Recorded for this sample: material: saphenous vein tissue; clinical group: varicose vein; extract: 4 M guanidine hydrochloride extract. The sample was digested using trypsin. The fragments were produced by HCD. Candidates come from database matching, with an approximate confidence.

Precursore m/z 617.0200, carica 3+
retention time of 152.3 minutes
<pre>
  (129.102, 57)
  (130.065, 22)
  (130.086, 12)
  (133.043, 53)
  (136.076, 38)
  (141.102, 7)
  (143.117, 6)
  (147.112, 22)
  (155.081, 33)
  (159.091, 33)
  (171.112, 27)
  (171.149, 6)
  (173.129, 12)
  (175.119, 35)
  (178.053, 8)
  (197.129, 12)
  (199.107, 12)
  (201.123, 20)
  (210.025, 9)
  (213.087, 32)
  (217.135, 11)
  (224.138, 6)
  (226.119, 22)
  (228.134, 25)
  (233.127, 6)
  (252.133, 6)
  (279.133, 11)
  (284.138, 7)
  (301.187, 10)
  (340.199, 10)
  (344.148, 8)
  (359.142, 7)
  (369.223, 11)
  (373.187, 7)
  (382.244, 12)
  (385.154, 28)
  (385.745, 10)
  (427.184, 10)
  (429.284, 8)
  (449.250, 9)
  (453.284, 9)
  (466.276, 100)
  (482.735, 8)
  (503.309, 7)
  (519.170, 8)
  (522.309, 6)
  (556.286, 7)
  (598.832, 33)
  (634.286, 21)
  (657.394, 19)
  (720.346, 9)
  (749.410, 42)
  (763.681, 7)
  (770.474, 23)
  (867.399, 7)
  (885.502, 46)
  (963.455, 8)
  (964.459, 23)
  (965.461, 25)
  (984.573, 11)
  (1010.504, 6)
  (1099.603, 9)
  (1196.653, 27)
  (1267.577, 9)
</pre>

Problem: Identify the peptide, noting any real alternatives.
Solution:
  [Carbamyl]-APKISIPDVDLDLKGPK | confident

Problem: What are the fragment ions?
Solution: {"y1-18": 129.102, "y1-17": 130.086, "y1": 147.112, "y3": 301.187, "b3": 340.199, "internal DLD": 344.148, "y7^2": 385.745, "internal PDVD": 427.184, "y4": 429.284, "b4": 453.284, "b5-18": 522.309, "y11^2": 598.832, "y6": 657.394, "y7": 770.474, "y8": 885.502, "y9": 984.573, "y10": 1099.603, "y11": 1196.653}

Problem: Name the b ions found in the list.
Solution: b3 and b4.

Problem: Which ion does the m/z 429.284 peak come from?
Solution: m/z 429.284 is y4: the last 4 residues (KGPK), charge 1+.

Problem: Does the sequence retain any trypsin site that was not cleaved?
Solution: The count is 2, after K3 and K14.

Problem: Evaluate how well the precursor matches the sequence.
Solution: The error is +1.4 ppm relative to the theoretical m/z of 617.0192.